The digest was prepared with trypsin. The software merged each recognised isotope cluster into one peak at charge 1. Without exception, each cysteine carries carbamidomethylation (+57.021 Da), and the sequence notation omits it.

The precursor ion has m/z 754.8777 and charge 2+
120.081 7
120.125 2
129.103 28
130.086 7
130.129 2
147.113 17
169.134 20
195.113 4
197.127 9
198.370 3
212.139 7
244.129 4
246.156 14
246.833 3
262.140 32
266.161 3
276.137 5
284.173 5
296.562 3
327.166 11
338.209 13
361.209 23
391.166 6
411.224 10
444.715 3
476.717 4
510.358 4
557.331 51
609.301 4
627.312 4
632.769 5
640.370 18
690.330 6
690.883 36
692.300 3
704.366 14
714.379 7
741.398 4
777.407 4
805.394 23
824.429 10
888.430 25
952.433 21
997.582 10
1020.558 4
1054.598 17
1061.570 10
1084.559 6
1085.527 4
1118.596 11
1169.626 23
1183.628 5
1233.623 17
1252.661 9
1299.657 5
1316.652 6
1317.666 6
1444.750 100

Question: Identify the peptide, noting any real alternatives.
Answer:
1) KM[Oxidation]DGPFIM[Oxidation]PVVDK 99%

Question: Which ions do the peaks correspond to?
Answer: 557.331 y5, 262.140 y2, 129.103 y1-18, 888.430 b8-64, 361.209 y3, 1169.626 y11-64, 805.394 b7, 952.433 b8, 640.370 y6-64, 1054.598 y10-64, 1233.623 y11, 147.113 y1, 704.366 y6, 327.166 b3-64, 1118.596 y10, 1061.570 y9, 411.224 internal PVVD, 120.081 immonium F, 130.086 y1-17, 212.139 b2-64, 1317.666 y12-64 isotope, 391.166 b3, 1316.652 y12-64, 276.137 b2, 1183.628 b11-64, 741.398 b7-64, 476.717 b8(2+), 244.129 y2-18, 692.300 b6

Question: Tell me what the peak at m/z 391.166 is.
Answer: You are looking at b3 at m/z 391.166, which corresponds to the first 3 residues (KMD), charge 1+.

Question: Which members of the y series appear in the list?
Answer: y1, y2, y3, y5, y6, y9, y10 and y11.

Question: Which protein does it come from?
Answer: Eukaryotic peptide chain release factor GTP-binding subunit ERF3A isoform X1 (LOC118264000, A0A2H1VE87, Spodoptera frugiperda), residues 440 to 452 (other genes whose proteins hold it: 1).